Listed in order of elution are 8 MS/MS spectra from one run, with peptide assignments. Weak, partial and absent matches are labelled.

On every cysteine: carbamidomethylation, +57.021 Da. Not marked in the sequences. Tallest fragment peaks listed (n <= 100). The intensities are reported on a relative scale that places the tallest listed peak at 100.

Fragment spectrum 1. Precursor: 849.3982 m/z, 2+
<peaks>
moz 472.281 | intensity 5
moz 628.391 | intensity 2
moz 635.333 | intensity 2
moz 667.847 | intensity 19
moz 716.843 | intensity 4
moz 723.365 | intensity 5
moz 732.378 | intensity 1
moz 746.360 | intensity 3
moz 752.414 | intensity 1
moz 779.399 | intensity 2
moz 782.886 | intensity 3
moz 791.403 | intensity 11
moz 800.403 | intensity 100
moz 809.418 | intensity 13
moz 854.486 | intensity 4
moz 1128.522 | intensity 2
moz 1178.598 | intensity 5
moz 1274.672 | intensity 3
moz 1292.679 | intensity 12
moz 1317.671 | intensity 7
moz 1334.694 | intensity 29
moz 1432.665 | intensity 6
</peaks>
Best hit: HQPWQS[Phospho]PERPLSR (confidence 90%)
Bonds covered: 3 of 12 | Protein's organism: Homo sapiens | Stretches of unproven order: H1-Q2, P3-S6, P7-E8, R9-R13
Fragment matches:
1334.69	y11-H3PO4
667.85	y11-H3PO4++
1432.67	y11
854.49	y7
716.84	y11++
628.39	y5

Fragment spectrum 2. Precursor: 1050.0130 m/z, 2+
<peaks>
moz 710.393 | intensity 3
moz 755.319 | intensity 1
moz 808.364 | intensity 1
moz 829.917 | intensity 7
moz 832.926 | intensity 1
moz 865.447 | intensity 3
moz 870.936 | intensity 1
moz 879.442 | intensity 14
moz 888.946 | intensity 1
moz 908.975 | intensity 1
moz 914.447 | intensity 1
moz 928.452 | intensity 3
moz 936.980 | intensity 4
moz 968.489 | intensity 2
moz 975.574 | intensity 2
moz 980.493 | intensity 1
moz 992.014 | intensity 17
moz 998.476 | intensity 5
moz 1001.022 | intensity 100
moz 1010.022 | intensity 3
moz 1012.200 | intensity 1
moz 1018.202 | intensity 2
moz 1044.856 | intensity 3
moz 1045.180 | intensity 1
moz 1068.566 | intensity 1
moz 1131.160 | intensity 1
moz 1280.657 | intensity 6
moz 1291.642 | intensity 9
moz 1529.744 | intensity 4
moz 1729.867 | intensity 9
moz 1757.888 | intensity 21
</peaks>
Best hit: KGS[Phospho]DALRPPVPQGEDEVPK (confidence 90%)
Bonds covered: 2 of 18 | Protein's organism: Homo sapiens | Stretches of unproven order: K1-R7, P8-V10, P11-K19
Fragment matches:
1001.02	parent-H3PO4++
1757.89	b17-H3PO4
879.44	b17-H3PO4++
1729.87	y16-NH3
1291.64	y12
829.92	b16-H3PO4++
998.48	y9
936.98	y18-H3PO4++
1529.74	b15-H3PO4
865.45	y16-NH3++
710.39	b7-H3PO4
808.36	b7

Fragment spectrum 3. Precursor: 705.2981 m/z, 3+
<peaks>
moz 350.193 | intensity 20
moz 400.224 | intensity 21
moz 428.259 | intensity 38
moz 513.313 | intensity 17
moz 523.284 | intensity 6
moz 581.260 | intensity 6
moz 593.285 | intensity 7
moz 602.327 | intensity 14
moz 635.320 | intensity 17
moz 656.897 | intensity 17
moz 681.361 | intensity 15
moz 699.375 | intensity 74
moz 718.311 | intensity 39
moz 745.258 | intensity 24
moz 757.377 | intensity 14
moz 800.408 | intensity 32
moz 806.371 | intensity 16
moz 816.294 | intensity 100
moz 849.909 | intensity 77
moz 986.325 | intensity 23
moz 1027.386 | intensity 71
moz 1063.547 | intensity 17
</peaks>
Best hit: AM[Oxidation]VSPFHS[Phospho]PPS[Phospho]TPSSPGVR (confidence 30%); alternatively AM[Oxidation]VSPFHS[Phospho]PPST[Phospho]PSSPGVR (confidence 20%); alternatively AM[Oxidation]VS[Phospho]PFHSPPS[Phospho]TPSSPGVR (confidence 15%); alternatively AM[Oxidation]VS[Phospho]PFHS[Phospho]PPSTPSSPGVR (confidence 10%)
These differ only in where the modification sits.
Fragment matches for the first candidate:
699.38	y7
428.26	y4
800.41	y8
350.19	y7++
1063.55	y11-H3PO4
806.37	y15-H3PO4++
681.36	y7-H2O
602.33	y6
581.26	y11++

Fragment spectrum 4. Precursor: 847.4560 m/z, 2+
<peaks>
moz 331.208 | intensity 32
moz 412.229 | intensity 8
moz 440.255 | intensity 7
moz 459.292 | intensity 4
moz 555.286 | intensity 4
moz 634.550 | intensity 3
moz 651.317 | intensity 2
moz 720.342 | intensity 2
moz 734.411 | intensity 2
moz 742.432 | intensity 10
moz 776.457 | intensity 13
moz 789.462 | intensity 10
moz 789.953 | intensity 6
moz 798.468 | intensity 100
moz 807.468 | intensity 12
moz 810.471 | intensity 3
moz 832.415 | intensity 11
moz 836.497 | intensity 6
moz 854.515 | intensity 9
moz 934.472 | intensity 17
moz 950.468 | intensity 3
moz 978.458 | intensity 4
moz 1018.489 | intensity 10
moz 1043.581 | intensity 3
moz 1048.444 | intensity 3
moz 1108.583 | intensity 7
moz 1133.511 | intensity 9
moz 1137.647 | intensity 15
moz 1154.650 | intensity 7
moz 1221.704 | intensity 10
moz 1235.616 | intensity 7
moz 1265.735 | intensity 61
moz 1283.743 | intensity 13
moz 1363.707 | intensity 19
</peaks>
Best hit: RTS[Phospho]IISLTPWKPSK (confidence 60%); alternatively RT[Phospho]SIISLTPWKPSK (confidence 30%)
These differ only in where the modification sits.
Protein's organism: Homo sapiens
Fragment matches for the first candidate:
798.47	parent-H3PO4++
1265.74	b11-H3PO4
1363.71	b11
934.47	b8-H2O
1137.65	b10-H3PO4
742.43	y6
854.52	b8-H3PO4
1235.62	b10
440.26	b4-H3PO4
459.29	y4
1043.58	y9
651.32	b5
720.34	b6-H2O

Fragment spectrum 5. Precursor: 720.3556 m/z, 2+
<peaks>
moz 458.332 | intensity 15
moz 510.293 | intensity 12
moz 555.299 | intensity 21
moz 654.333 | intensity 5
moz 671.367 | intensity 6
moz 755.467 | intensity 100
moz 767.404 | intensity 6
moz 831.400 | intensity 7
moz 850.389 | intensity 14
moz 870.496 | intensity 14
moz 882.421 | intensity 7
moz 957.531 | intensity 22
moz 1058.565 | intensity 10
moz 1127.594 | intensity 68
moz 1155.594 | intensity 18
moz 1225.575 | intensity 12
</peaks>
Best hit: TIS[Phospho]TSDPAEVLVK (confidence 90%); alternatively TIST[Phospho]SDPAEVLVK (confidence 5%)
These differ only in where the modification sits.
Bonds covered: 6 of 12 | Protein's organism: Homo sapiens | Stretches of unproven order: T1-I2, P7-E9, V10-K13
Fragment matches for the first candidate:
755.47	y7
1127.59	y11-H3PO4
957.53	y9
458.33	y4
870.50	y8
1225.58	y11
510.29	PAEVL internal
1058.57	y10
671.37	parent-H3PO4++

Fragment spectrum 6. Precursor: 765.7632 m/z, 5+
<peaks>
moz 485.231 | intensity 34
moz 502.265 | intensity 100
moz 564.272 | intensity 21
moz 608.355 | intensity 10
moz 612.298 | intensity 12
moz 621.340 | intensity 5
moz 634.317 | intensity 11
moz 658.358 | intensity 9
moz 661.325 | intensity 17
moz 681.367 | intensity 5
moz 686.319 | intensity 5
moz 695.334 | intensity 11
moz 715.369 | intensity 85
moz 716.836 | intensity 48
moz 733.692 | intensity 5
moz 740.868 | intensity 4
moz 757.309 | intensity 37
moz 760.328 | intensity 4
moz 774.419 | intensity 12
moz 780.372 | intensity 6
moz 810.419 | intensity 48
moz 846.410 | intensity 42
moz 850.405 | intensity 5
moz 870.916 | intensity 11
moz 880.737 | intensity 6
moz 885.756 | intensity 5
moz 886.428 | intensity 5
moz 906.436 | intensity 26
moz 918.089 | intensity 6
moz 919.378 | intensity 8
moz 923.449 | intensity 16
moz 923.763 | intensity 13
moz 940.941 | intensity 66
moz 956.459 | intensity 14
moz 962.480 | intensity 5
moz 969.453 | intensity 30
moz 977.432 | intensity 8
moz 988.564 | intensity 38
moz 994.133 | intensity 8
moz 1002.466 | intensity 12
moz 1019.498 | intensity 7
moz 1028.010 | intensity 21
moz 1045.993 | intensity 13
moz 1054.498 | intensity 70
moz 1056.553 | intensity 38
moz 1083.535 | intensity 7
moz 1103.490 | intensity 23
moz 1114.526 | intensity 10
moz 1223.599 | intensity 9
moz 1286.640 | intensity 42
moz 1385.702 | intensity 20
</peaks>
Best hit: NIS[Phospho]AGSLGSLLGHHHGQGAESDPHVTEPLMGGVPETR (confidence 30%); alternatively NISAGS[Phospho]LGSLLGHHHGQGAESDPHVTEPLMGGVPETR (confidence 30%); alternatively NISAGSLGS[Phospho]LLGHHHGQGAESDPHVTEPLMGGVPETR (confidence 20%); alternatively NISAGSLGSLLGHHHGQGAES[Phospho]DPHVTEPLMGGVPETR (confidence 5%)
These differ only in where the modification sits.
Protein's organism: Homo sapiens
Fragment matches for the first candidate:
502.27	y4
715.37	y7
1054.50	b22-H3PO4++
810.42	y15++
846.41	y8
1286.64	y12
1056.55	y10
485.23	y4-NH3
1103.49	b22++
1385.70	y13
1045.99	b21++
923.76	b27+++
1002.47	b20++
658.36	y6
880.74	b26+++

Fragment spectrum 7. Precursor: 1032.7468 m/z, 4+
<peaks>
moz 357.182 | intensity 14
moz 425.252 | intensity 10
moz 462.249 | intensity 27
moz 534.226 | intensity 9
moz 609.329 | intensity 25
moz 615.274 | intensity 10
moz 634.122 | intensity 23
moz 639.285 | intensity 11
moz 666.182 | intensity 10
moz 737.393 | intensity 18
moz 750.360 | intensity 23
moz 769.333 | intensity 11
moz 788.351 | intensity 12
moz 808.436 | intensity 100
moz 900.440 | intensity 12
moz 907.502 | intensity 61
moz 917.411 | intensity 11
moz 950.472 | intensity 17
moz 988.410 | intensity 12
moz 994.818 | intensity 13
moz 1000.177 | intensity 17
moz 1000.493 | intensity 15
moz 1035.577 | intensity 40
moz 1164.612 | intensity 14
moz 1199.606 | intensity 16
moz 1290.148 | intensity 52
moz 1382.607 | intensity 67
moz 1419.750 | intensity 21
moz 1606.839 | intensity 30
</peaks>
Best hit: KQS[Phospho]VNISLSGCQPAPEGYSPTLQWQQQQVAQFSTVR (confidence 65%); alternatively KQSVNIS[Phospho]LSGCQPAPEGYSPTLQWQQQQVAQFSTVR (confidence 15%); alternatively KQSVNISLS[Phospho]GCQPAPEGYSPTLQWQQQQVAQFSTVR (confidence 5%)
These differ only in where the modification sits.
Protein's organism: Homo sapiens
Fragment matches for the first candidate:
808.44	y7
1382.61	b12
907.50	y8
1035.58	y9
609.33	y5
750.36	b6
1419.75	y12
737.39	y6
950.47	b8
917.41	b17++
425.25	b4-H3PO4
615.27	PAPEGY internal

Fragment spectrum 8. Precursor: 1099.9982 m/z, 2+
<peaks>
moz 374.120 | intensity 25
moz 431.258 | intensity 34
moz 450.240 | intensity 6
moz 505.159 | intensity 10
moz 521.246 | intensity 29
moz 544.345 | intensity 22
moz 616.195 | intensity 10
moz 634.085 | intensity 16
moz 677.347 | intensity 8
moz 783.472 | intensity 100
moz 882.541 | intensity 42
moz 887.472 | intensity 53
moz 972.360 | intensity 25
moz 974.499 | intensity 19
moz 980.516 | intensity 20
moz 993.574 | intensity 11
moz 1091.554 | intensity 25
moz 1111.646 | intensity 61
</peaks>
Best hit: EDEMEENLTQVGS[Phospho]ILGNLK (confidence 90%)
Bonds covered: 5 of 18 | Protein's organism: Homo sapiens | Stretches of unproven order: E1-E3, E5-Q10, V11-I14, G16-K19
Fragment matches:
783.47	y8-H3PO4
1111.65	y11-H3PO4
882.54	y9-H3PO4
431.26	y4
374.12	b3
1091.55	y10-NH3
972.36	b8-H2O
544.35	y5
980.52	y9
505.16	b4
616.20	b5-H2O

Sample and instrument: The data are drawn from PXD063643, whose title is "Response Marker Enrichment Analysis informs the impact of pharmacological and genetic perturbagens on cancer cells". The sample material stems from Homo sapiens. This study builds and validates an enrichment method, Response Marker Enrichment Analysis, for inferring the effects of drugs on cancer cells from proteomics data. In this phosphoproteomics set, three acute myeloid leukaemia cell lines (P31/FUJ, MV4-11, HL-60) were treated with cytarabine for 2, 6 or 24 hours or left as controls, in triplicate, to build compound activity marker signatures. The digest was prepared with trypsin. The peptides were measured on Q Exactive.